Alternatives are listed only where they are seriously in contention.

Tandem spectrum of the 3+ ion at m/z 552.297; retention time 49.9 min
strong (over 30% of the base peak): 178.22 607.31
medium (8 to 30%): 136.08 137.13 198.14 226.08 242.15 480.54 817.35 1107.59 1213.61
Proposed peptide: QILSK(+114.04)IPDEINDR - 60% / none of these - 40%
Precursor neutral mass: 1653.869 Da
Peak annotations: 242.15 is b2; 607.31 is y9^2+; 1213.61 is y9

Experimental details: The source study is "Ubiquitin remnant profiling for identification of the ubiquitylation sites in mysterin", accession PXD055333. The sample originates from Homo sapiens. Sample conditions: strain: HEK293T; material: cells; genotype: mysterin ATPase mutant (K2426A/K2775A) overexpression; extract: K-ε-GG ubiquitin remnant peptide enrichment. Enzymatic digestion was performed using trypsin. How were the spectra acquired? On Orbitrap Fusion Lumos, using HCD.